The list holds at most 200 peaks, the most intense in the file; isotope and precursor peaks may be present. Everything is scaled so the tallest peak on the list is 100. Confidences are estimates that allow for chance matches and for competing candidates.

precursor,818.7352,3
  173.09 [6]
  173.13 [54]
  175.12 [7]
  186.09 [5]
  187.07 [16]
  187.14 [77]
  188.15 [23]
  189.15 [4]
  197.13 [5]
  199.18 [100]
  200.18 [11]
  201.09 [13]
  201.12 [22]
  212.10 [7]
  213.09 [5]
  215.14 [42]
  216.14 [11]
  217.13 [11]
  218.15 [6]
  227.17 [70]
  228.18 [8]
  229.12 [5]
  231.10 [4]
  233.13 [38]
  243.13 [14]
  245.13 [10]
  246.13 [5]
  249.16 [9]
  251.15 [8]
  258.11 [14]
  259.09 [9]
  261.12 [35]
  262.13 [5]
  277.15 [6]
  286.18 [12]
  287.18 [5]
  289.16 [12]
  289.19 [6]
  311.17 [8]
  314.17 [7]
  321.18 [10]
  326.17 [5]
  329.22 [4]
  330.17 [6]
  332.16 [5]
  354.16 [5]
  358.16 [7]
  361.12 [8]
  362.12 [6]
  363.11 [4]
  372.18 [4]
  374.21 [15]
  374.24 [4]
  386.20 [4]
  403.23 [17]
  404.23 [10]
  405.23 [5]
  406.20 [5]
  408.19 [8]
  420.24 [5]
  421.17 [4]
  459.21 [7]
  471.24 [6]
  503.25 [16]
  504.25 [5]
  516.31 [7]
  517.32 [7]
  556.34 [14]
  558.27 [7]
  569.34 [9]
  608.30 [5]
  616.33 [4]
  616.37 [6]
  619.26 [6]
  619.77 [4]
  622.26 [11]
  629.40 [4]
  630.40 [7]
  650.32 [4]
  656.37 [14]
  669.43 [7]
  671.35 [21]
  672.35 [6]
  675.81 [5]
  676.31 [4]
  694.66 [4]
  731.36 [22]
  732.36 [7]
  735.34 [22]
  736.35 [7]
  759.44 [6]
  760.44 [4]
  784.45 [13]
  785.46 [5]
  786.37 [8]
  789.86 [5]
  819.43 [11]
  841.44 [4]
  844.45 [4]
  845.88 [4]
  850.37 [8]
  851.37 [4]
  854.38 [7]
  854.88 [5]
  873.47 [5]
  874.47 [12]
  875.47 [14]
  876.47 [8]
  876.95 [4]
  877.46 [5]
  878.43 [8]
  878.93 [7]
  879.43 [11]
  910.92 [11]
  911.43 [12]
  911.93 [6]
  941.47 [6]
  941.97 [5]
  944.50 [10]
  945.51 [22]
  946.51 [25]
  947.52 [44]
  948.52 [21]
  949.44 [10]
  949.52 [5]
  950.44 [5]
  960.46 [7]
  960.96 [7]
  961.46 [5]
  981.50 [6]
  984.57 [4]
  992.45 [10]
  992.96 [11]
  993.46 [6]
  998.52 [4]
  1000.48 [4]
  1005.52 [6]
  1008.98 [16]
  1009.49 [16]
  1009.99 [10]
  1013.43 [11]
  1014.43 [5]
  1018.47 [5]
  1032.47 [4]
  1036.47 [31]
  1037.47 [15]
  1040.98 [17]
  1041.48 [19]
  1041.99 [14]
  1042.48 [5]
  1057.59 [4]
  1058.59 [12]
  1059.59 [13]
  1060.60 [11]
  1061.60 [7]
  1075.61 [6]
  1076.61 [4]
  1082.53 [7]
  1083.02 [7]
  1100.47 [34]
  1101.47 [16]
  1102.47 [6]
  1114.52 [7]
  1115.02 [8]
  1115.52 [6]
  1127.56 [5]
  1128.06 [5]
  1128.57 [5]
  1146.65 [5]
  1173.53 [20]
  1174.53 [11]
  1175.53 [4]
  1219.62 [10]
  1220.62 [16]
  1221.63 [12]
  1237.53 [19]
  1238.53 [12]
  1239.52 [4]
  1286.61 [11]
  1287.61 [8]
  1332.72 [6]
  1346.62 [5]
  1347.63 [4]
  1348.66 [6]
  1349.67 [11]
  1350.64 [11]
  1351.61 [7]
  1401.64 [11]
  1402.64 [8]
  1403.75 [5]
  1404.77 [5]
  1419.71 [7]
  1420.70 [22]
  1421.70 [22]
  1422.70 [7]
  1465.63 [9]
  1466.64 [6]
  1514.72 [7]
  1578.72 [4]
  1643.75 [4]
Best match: LIFPYLELDLHSYDLGM(+15.99)ENR, firm
Calculated mass: 2453.1937 Da; Precursor mass error: -4.0 ppm; Backbone bonds with an ion: 16 of 19; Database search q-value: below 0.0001; Neutral mass: 2453.184 Da; Residues whose order the peaks leave open: G16-E18
Explained peaks: a2 = 199.18, b2 = 227.17, y9 = 1100.47, y9-CH4SO = 1036.47, int(PYLELD) = 731.36, y6 = 735.34, y6-CH4SO = 671.35, y10-CH4SO = 1173.53, y17++ 13C = 1041.48, y10 = 1237.53, y17++ = 1040.98, int(PYLE) = 503.25, y17-CH4SO++ 13C = 1009.49, y9 13C = 1101.47, y17-CH4SO++ = 1008.98, int(PYL) = 374.21, y9-CH4SO 13C = 1037.47, y17++ 13C2 = 1041.99, y15++ 13C = 911.43, y10 13C = 1238.53, y2 = 289.16, y10-CH4SO 13C = 1174.53, y12-CH4SO = 1401.64, y15++ = 910.92, y5 = 622.26, y15-CH4SO++ 13C = 879.43, y11-CH4SO = 1286.61, a2 13C = 200.18, y8 = 1013.43, y16++ 13C = 992.96, y8-CH4SO = 949.44, y16++ = 992.45, y17-CH4SO++ 13C2 = 1009.99, y12 = 1465.63, y7 = 850.37, y18++ 13C = 1115.02, int(FPY) = 408.19, y12-CH4SO 13C = 1402.64, b2 13C = 228.18, y11-CH4SO 13C = 1287.61, y7-CH4SO = 786.37, y5-CH4SO = 558.27, int(ELD) = 358.16, y15-CH4SO++ = 878.93, y16-CH4SO++ = 960.46, y1 = 175.12, y16-CH4SO++ 13C = 960.96, y18++ = 1114.52, y6 13C = 736.35, y13-CH4SO = 1514.72, int(PYLELD) 13C = 732.36, y14++ = 854.38, y18++ 13C2 = 1115.52, y16++ 13C2 = 993.46, y6-CH4SO 13C = 672.35, y9 13C2 = 1102.47, int(LELD) = 471.24, y10++ = 619.26, y15++ 13C2 = 911.93, y12 13C = 1466.64, y13++ = 789.86, y8 13C = 1014.43, y16-CH4SO++ 13C2 = 961.46, y14++ 13C = 854.88, int(PYLE) 13C = 504.25, y11++ = 675.81, y8-CH4SO 13C = 950.44, y17++ 13C3 = 1042.48, int(YLE) = 406.20, y17-NH3++ = 1032.47, y10++ 13C = 619.77, b3 = 374.24, y11++ 13C = 676.31, y7 13C = 851.37, y10-CH4SO 13C2 = 1175.53, int(PYLEL) = 616.33, y13 = 1578.72
Another precursor seems to contribute: DAAYLAELETLDNGKPYAVSYTVDLPNVVK [z=4] - b2 = 187.07, b3 = 258.11, b4 = 421.17, y5 = 556.34, y6 = 669.43, y7 = 784.45, y9 = 984.57, y13 = 1404.77

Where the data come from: This one is from Dicentrarchus labrax. European seabass juveniles were fed plant-based diets with four dietary methionine levels (0.77%, 1%, 1.36% and 1.66% w/w; 1% is the reference diet) for 85 days in triplicate tanks. Liver proteomes of three fish per tank (nine per diet) were compared by label-free shotgun proteomics to assess the hepatic response to methionine supplementation. Experimental condition: material: liver; time: 85 days of feeding. The proteins had been digested by trypsin. Acquisition instrument: Q Exactive.